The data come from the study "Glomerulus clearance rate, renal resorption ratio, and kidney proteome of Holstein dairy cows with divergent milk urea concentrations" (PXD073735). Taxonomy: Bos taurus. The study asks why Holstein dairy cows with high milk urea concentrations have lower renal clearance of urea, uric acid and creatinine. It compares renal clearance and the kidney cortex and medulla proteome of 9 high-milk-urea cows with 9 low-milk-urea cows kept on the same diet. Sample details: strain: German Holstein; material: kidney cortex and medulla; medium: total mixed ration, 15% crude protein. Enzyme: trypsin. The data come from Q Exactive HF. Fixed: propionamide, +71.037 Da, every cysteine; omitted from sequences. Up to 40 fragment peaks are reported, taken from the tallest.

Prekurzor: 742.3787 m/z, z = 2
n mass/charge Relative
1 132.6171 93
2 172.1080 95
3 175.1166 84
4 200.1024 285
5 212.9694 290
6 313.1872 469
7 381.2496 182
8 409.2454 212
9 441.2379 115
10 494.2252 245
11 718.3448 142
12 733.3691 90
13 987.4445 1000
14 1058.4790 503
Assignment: QALIAPGDAESQQR
Confidence: probable, 90%
Modified residues: none
Theoretical neutral mass: 1482.7427 Da
Error: +0.1 ppm
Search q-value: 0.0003
Source protein: Talin 2 (TLN2, F1MQI1)
Organism: Bos taurus
Stretches of unproven order: Q1-A2, P6-D8, A9-Q13
Peak labels: [(175.1166, "y1"), (718.3448, "y6"), (987.4445, "y9"), (494.2252, "y9^2"), (1058.4790, "y10"), (200.1024, "b2"), (313.1872, "b3"), (409.2454, "b4-NH3"), (172.1080, "a2"), (733.3691, "parent-H2O^2")]